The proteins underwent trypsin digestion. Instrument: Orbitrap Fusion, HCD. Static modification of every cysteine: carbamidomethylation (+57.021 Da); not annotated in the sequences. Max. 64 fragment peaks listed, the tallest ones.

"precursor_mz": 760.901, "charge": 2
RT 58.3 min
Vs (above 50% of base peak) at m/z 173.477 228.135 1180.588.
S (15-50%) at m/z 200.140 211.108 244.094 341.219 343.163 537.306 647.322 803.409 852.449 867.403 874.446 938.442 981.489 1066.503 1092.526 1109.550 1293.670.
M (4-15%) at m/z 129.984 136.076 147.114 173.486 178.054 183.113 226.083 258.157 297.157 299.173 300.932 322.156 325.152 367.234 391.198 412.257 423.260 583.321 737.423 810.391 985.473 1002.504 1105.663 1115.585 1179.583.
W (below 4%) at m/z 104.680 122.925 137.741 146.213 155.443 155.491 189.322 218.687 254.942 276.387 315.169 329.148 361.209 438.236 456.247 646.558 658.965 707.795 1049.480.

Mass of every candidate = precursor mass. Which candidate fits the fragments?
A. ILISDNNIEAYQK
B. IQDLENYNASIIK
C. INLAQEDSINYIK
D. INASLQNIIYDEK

INLAQEDSINYIK, labeled C. The counts of b and y ions that match are 2 for A, 1 for B, 12 for C and 4 for D.

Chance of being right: 99%
Ion assignments: 147.114 = y1 +K | 423.260 = y3 +YI | 537.306 = y4 +N | 737.423 = y6 +SI | 852.449 = y7 +D | 981.489 = y8 +E | 1109.550 = y9 +Q | 1180.588 = y10 +A | 1293.670 = y11 +L | 228.135 = b2 +IN | 341.219 = b3 +L | 412.257 = b4 +A | 1092.526 = y9-NH3 | 211.108 = b2-NH3 | 200.140 = a2 | 297.157 = internal SIN-H2O | 299.173 = internal NLA | 315.169 = internal SIN | 329.148 = internal AQE | 391.198 = internal INY | 136.076 = Imm-Y
Looks chimeric with: ENVIQAGYPLDM[Oxidation]R (2+), giving 244.094 = b2 | 322.156 = y2 | 343.163 = b3 | 456.247 = b4 | 647.322 = y5 | 867.403 = y7 | 938.442 = y8 | 1066.503 = y9 | 1179.583 = y10